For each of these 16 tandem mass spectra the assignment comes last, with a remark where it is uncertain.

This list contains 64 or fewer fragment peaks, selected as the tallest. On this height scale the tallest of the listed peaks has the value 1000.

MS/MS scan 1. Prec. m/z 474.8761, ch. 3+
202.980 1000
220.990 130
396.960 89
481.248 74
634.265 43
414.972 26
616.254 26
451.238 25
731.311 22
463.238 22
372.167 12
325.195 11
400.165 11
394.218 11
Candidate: SFHFDPLSS[Phospho]GSR[Label:13C(6)]
Conf.: toss-up, 50%
Close rivals: SFHFDPLS[Phospho]SGSR[Label:13C(6)] - long shot, 30%; SFHFDPLSSGS[Phospho]R[Label:13C(6)] - long shot, 10%
The peaks do not settle the modification site.
Matched peaks (best match): y5-H3PO4 481.248, b5 634.265, b5-H2O 616.254, b6 731.311, b3 372.167, y3 325.195, y4-H3PO4 394.218

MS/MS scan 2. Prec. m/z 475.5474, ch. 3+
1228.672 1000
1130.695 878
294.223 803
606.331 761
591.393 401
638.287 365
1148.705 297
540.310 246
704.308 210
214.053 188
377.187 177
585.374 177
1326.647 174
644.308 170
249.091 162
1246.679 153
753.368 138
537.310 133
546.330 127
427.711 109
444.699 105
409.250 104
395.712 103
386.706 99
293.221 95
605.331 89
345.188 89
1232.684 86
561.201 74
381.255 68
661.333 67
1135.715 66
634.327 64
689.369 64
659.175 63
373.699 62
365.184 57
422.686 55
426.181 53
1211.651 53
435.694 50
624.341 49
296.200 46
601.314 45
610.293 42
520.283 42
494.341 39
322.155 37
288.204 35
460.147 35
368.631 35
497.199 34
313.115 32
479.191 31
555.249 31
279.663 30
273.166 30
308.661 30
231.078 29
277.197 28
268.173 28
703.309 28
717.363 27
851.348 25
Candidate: ESQEPTESSQNGK[Label:2H(4)]
Conf.: likely, 65%
Matched peaks: y7^2+ 377.187, y7 753.368, y8^2+ 427.711

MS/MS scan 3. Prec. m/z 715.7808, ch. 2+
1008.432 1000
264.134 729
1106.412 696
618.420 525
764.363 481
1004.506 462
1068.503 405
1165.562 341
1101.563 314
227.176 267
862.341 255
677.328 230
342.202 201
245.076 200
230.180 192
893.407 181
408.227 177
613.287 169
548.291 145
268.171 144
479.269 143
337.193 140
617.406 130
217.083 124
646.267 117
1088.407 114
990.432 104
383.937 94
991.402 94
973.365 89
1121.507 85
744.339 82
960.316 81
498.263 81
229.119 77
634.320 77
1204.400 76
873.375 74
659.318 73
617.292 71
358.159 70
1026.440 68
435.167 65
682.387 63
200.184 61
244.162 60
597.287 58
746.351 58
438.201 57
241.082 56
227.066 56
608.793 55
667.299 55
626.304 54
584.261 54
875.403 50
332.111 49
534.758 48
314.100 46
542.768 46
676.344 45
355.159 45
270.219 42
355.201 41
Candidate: LLDESES[Phospho]AAS[Phospho]SR[Label:13C(6)]
Conf.: toss-up, 50%
Close rivals: LLDES[Phospho]ESAAS[Phospho]SR[Label:13C(6)] - long shot, 35%; LLDESES[Phospho]AASS[Phospho]R[Label:13C(6)] - long shot, 5%
The peaks do not settle the modification site.
Matched peaks (best match): y10-H3PO4 1106.412, b2 227.176, y8-H3PO4 862.341, b3 342.202, y4-H3PO4 408.227, y2 268.171, y5-H3PO4 479.269, y3-H3PO4 337.193, y6-H3PO4 646.267, y8 960.316, internal-LDE 358.159, y3 435.167, internal-DES 332.111, internal-DES-H2O 314.100

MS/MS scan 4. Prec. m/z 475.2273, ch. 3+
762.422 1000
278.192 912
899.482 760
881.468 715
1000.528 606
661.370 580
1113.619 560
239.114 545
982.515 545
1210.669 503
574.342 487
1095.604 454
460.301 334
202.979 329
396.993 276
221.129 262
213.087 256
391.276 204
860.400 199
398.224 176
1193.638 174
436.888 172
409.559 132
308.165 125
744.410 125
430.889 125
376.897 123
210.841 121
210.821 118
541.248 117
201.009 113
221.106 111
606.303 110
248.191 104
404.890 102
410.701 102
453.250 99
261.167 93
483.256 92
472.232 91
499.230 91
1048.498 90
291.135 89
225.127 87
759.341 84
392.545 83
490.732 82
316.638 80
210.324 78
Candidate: DPLTHTSNS[Phospho]LPR[Label:13C(6)]
Conf.: near certain, 98%
Modifications: phosphorylation on S9 and a heavy SILAC label on R12
Elemental formula: C50[13C]6H93N18O23P
Intensity explained: 63%
Matched peaks: y7-H3PO4 762.422, y2 278.192, y8-H3PO4 899.482, y9-H3PO4 1000.528, y6-H3PO4 661.370, y10-H3PO4 1113.619, internal-TH 239.114, y11-H3PO4 1210.669, y5-H3PO4 574.342, y4-H3PO4 460.301, b2 213.087, y3 391.276, y7 860.400, y11^3+ 436.888, b3-H2O 308.165, y4-NH3 541.248, internal-TH-H2O 221.106, y10^2+ 606.303, internal-LTHT 453.250, y2-NH3 261.167, y8^2+ 499.230, b10-H3PO4 1048.498, y6 759.341

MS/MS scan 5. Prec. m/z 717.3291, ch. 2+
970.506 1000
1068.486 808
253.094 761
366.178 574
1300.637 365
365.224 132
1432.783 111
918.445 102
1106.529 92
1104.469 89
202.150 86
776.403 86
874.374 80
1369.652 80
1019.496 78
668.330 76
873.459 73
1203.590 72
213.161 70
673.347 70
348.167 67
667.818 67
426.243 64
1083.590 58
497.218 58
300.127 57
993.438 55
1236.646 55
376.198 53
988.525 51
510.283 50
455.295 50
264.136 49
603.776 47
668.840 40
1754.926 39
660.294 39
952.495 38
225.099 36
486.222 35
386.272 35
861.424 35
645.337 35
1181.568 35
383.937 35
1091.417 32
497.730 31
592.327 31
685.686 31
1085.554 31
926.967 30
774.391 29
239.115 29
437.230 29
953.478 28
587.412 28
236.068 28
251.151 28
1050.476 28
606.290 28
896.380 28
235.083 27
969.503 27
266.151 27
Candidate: DHLPPPSSAS[Phospho]PSR[Label:13C(6)]
Conf.: likely, 65%
Close rivals: DHLPPPSS[Phospho]ASPSR[Label:13C(6)] - long shot, 25%; DHLPPPS[Phospho]SASPSR[Label:13C(6)] - long shot, 5%
The peaks do not settle the modification site.
Matched peaks (best match): y10-H3PO4 970.506, y10 1068.486, b2 253.094, b3 366.178, y3 365.224, y8-H3PO4 776.403, y8 874.374, y9-H3PO4 873.459, b3-H2O 348.167, y11-H3PO4 1083.590, a2 225.099, y9^2+ 486.222, y11 1181.568, y9-H3PO4^2+ 437.230, internal-HL 251.151, y10-H2O 1050.476, b2-H2O 235.083

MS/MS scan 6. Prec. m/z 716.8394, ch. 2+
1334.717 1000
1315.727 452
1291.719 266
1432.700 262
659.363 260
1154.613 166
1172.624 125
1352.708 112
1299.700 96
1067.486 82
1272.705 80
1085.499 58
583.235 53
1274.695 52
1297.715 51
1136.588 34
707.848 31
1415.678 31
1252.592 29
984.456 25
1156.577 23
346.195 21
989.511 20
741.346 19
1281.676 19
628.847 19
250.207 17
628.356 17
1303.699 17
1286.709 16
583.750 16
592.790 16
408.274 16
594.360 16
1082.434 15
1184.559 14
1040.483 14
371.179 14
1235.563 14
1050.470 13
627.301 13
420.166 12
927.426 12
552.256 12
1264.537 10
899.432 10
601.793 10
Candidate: R[Label:13C(6)]GGS[Phospho]GSHNWGTVK[Label:2H(4)]
Conf.: likely, 80%
Close rivals: R[Label:13C(6)]GGSGS[Phospho]HNWGTVK[Label:2H(4)] - long shot, 10%
The peaks do not settle the modification site.
Matched peaks (best match): b11-H3PO4 1085.499, b11-H2O^2+ 583.235, parent-H2O^2+ 707.848, b10-H3PO4 984.456, b4-H3PO4 346.195, y9 989.511, b8-H3PO4 741.346, y2 250.207, b12-H3PO4^2+ 592.790, y4 408.274, y5 594.360, b10 1082.434, b12-H3PO4 1184.559, b8-H3PO4^2+ 371.179, b7-H3PO4 627.301, b8^2+ 420.166, b9-H3PO4 927.426, b12-H2O 1264.537

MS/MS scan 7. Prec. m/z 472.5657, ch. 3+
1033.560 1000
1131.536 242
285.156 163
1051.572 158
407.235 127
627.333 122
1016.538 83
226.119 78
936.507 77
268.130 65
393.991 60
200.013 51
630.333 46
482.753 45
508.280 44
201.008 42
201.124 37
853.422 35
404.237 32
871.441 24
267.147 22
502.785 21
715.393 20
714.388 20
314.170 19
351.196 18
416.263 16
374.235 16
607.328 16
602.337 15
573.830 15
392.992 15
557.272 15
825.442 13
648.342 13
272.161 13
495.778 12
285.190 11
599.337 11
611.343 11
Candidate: NGLPGSR[Label:13C(6)]PGS[Phospho]PER[Label:13C(6)]
Conf.: toss-up, 55%
Close rivals: NGLPGS[Phospho]R[Label:13C(6)]PGSPER[Label:13C(6)] - toss-up, 45%
The peaks do not settle the modification site.
Matched peaks (best match): y10-H3PO4 1033.560, y10 1131.536, b3 285.156, y3 407.235, y9-H3PO4 936.507, b3-NH3 268.130, y6-H3PO4 630.333, internal-PGSR[Label:13C(6)] 404.237, b3-H2O 267.147, y12-H3PO4^2+ 602.337, y11-H3PO4^2+ 573.830, y10-H2O^2+ 557.272, b9-NH3 825.442

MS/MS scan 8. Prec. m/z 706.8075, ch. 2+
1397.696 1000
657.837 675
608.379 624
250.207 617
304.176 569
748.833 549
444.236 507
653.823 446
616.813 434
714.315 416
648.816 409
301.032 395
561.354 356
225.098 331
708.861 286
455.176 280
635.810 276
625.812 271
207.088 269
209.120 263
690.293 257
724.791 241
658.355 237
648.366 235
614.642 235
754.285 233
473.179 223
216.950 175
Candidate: HSTM[Oxidation]PDS[Phospho]PVDVK[Label:2H(4)]
Conf.: likely, 65%
Close rivals: HST[Phospho]M[Oxidation]PDSPVDVK[Label:2H(4)] - long shot, 15%; HS[Phospho]TM[Oxidation]PDSPVDVK[Label:2H(4)] - long shot, 10%
The peaks do not settle the modification site.
Matched peaks (best match): parent-H3PO4^2+ 657.837, y2 250.207, y5 561.354, b2 225.098, b4-H2O 455.176, b2-H2O 207.088, b7-H3PO4 754.285, b4 473.179

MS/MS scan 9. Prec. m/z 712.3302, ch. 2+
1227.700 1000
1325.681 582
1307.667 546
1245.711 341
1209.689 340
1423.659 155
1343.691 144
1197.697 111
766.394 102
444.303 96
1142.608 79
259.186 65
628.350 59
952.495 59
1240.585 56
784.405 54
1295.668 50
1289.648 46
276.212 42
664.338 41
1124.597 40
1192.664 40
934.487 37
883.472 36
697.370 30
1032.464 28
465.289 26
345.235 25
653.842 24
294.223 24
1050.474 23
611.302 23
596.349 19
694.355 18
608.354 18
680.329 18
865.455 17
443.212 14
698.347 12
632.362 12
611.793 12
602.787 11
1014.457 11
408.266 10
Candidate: LR[Label:13C(6)]S[Phospho]VSS[Phospho]YGNIR[Label:13C(6)]
Conf.: toss-up, 45%
Close rivals: LR[Label:13C(6)]S[Phospho]VS[Phospho]SYGNIR[Label:13C(6)] - toss-up, 45%
The peaks do not settle the modification site.
Matched peaks (best match): parent 1423.659, b4-H3PO4 444.303, b2-NH3 259.186, y5 628.350, y7-H3PO4 784.405, b2 276.212, y8-H3PO4 883.472, y6-H3PO4 697.370, b9-H3PO4 1032.464, y4 465.289, b3-H3PO4 345.235, y2 294.223, y9-H3PO4 1050.474, b5-H2O 611.302, b3 443.212, y3 408.266

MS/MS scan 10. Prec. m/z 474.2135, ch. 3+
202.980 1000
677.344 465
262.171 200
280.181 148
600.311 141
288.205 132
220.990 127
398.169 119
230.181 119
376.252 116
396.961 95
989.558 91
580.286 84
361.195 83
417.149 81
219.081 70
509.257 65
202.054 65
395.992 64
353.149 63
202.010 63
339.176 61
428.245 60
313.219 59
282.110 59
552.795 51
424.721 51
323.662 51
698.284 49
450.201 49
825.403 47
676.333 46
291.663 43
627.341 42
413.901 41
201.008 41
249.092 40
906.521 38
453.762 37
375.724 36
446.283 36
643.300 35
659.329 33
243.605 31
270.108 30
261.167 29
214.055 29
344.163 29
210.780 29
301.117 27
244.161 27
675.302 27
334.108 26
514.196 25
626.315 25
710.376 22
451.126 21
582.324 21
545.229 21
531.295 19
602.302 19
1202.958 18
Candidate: AM[Oxidation]DT[Phospho]PK[Label:2H(4)]PAGGDEK[Label:2H(4)]
Conf.: near certain, 99%
Modifications: oxidation on M2, phosphorylation on T4, a SILAC label on K6 and a SILAC label on K13
Elemental formula: C54H82[2H]8N15O25PS
Intensity explained: 37%
Matched peaks: y7 677.344, y2-H2O 262.171, y2 280.181, internal-PAGGD 398.169, y10-H3PO4 989.558, y6 580.286, b4-H3PO4 417.149, b2 219.081, y5 509.257, y7^2+ 339.176, y11-H3PO4^2+ 552.795, b6-H3PO4^2+ 323.662, y9 906.521, y9^2+ 453.762, y12-CH4SO^2+ 643.300, y7-H2O 659.329, b3-CH4SO 270.108, internal-AGGD 301.117, y12^2+ 675.302, b3 334.108, b5-H3PO4 514.196, y12-H3PO4^2+ 626.315, b4-CH4SO 451.126

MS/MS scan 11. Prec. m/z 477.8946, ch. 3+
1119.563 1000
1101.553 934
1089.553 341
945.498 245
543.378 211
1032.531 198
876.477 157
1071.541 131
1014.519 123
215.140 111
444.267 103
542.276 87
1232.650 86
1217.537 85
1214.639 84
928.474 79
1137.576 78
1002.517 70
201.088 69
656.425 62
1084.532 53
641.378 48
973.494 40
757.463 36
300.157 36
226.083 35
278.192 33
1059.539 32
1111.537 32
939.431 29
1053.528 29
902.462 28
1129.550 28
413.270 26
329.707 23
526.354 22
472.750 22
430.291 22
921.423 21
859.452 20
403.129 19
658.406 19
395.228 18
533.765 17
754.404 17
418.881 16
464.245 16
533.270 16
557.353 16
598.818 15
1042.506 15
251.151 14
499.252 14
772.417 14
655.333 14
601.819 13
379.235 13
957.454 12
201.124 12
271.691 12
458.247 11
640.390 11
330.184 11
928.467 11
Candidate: TLS[Phospho]SSSMDLSR[Label:13C(6)]R[Label:13C(6)]
Conf.: long shot, 35%
Close rivals: TLSS[Phospho]SSMDLSR[Label:13C(6)]R[Label:13C(6)] - long shot, 30%; TLSSS[Phospho]SMDLSR[Label:13C(6)]R[Label:13C(6)] - long shot, 30%
The peaks do not settle the modification site.
Matched peaks (best match): y10-H3PO4 1119.563, y8-H2O 945.498, y4 543.378, y9-H2O 1032.531, y7 876.477, b2 215.140, y11-H3PO4 1232.650, y10 1217.537, y5-NH3 641.378, y3-NH3 413.270, y5^2+ 329.707, y4-NH3 526.354, y3 430.291, y7-NH3 859.452, y5 658.406, y6^2+ 395.228, y6-NH3 772.417, internal-LS 201.124, y5-H2O 640.390

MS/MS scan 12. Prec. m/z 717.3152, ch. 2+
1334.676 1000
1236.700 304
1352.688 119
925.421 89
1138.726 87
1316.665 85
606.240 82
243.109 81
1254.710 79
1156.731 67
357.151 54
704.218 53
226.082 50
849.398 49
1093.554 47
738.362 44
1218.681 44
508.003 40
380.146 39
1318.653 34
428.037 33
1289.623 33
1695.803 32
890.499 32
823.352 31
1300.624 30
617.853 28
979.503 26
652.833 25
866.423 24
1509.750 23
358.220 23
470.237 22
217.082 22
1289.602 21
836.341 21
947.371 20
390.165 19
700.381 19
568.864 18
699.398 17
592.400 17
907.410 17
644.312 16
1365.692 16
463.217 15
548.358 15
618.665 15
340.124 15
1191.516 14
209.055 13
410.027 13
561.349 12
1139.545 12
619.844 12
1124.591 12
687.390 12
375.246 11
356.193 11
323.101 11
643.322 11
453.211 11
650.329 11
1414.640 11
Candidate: NQNIQK[Label:2H(4)]PEYS[Phospho]E
Conf.: very likely, 90%
Modifications: a SILAC label on K6 and phosphorylation on S10
Elemental formula: C57H85[2H]4N16O25P
Intensity explained: 19%
Matched peaks: y5-H3PO4 606.240, b2 243.109, b3 357.151, y5 704.218, b2-NH3 226.082, y9-H3PO4 1093.554, y6-H3PO4 738.362, y3-H3PO4 380.146, y8-H3PO4 979.503, y7-H3PO4 866.423, b4 470.237, y2-H3PO4 217.082, y6 836.341, y7-NH3 947.371, b3-NH3 340.124, y9 1191.516, b4-NH3 453.211

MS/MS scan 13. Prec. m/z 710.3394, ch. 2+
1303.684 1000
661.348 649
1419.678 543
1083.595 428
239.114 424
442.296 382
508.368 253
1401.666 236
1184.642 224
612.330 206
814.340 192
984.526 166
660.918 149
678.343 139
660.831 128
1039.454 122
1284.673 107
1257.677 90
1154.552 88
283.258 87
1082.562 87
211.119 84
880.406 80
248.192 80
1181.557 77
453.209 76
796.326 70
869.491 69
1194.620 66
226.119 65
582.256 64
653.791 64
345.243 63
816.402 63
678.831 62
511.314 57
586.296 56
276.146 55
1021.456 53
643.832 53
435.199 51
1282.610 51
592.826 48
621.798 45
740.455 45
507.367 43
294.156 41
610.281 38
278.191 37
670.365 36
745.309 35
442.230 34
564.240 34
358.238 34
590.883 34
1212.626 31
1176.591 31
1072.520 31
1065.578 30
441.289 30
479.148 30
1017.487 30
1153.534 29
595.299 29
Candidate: HTVDEYS[Phospho]PQK[Label:2H(4)]K[Label:2H(4)]
Conf.: near certain, 99%
Modifications: phosphorylation on S7, a SILAC label on K10 and a SILAC label on K11
Elemental formula: C58H83[2H]8N16O23P
Intensity explained: 49%
Matched peaks: parent-H3PO4^2+ 661.348, parent 1419.678, y9-H3PO4 1083.595, b2 239.114, y4 508.368, y10-H3PO4 1184.642, b7-H3PO4 814.340, y8-H3PO4 984.526, b9-H3PO4 1039.454, y2 283.258, a2 211.119, y9 1181.557, b4 453.209, y7-H3PO4 869.491, internal-PQ 226.119, b5 582.256, b10-H3PO4^2+ 586.296, b4-H2O 435.199, y10 1282.610, y10-H3PO4^2+ 592.826, y6-H3PO4 740.455, b6 745.309, b5-H2O 564.240, internal-PQK[Label:2H(4)] 358.238

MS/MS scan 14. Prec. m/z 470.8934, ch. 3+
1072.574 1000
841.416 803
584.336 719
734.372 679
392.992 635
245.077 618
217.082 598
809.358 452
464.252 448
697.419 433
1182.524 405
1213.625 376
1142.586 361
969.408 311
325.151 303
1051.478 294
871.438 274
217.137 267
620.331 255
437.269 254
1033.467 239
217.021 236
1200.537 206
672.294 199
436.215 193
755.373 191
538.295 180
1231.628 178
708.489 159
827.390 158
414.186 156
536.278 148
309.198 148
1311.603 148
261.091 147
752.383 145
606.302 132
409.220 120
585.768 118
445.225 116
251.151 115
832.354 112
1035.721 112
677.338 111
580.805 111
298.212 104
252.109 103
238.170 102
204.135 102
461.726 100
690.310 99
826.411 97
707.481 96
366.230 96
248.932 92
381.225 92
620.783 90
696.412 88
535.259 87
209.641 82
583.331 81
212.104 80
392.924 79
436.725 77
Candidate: VAASLHNT[Phospho]PMGAR[Label:13C(6)]
Conf.: near certain, 99%
Modifications: phosphorylation on T8 and a heavy SILAC label on R13
Elemental formula: C49[13C]6H94N19O20PS
Intensity explained: 23%
Matched peaks: y7-H3PO4 734.372, y12-H3PO4 1213.625, y11-H3PO4 1142.586, y8 969.408, y8-H3PO4 871.438, y6-H3PO4 620.331, y8-H3PO4^2+ 436.215, y11^3+ 414.186, y10-H3PO4^2+ 536.278, y3 309.198, y12 1311.603, internal-ASLH 409.220, y7 832.354, y11^2+ 620.783, y8-H3PO4^2+ M+1 436.725

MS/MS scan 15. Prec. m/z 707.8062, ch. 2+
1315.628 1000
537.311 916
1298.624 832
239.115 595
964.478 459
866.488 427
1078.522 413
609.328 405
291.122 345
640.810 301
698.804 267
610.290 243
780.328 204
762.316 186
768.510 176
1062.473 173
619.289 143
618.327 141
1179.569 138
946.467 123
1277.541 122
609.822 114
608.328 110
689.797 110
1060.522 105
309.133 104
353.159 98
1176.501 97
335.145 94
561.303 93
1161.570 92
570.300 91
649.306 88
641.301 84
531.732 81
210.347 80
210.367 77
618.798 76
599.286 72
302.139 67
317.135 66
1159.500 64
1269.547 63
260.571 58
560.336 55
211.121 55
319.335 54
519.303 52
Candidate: HTNPSSSS[Phospho]PGTR[Label:13C(6)]T
Conf.: likely, 65%
Close rivals: HTNPSSS[Phospho]SPGTR[Label:13C(6)]T - long shot, 10%; HTNPSS[Phospho]SSPGTR[Label:13C(6)]T - long shot, 10%
The peaks do not settle the modification site.
Matched peaks (best match): y5 537.311, b2 239.115, y10-H3PO4 964.478, y11-H3PO4 1078.522, parent-H2O^2+ 698.804, b8-H3PO4 780.328, y10 1062.473, y12-H3PO4 1179.569, y12 1277.541, b3 353.159, y11 1176.501, b3-H2O 335.145, y10^2+ 531.732, b12-H3PO4^2+ 599.286, a2 211.121, y5-H2O 519.303

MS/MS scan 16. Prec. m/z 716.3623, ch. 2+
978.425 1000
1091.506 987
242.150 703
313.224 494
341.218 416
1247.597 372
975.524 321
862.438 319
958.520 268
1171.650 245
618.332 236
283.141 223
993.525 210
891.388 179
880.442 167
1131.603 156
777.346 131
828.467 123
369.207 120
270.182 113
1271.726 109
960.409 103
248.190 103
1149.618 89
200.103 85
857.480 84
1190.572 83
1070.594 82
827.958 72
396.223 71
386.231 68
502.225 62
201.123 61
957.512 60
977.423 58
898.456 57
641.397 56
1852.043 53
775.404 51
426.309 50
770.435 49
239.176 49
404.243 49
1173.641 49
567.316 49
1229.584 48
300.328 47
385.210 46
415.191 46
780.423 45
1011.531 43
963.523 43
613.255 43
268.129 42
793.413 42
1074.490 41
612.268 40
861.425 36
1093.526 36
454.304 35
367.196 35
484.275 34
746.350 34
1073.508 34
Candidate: ALGVISNFQSS[Phospho]PK[Label:2H(4)]
Conf.: near certain, 98%
Modifications: phosphorylation on S11 and a SILAC label on K13
Elemental formula: C60H95[2H]4N16O22P
Intensity explained: 62%
Matched peaks: y8 978.425, y9 1091.506, b3 242.150, a4 313.224, b4 341.218, y11 1247.597, y9-H3PO4 993.525, y7 891.388, y8-H3PO4 880.442, y6 777.346, internal-LGV 270.182, y8-H2O 960.409, y2 248.190, y11-H3PO4 1149.618, y10 1190.572, y4 502.225, internal-IS 201.123, a5 426.309, y4-H3PO4 404.243, y11-H2O 1229.584, y3 415.191, y5-NH3 613.255, y7-H3PO4 793.413, y9-NH3 1074.490, y5-H2O 612.268, b5 454.304, y9-H2O 1073.508

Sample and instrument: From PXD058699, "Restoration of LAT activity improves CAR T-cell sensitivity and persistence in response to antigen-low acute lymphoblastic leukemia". The sample was taken from Homo sapiens. The digestion used trypsin. What were the spectra measured on? Q Exactive HF-X. The peak lists were processed by MaxQuant, which moves fragments of known charge to their 1+ m/z.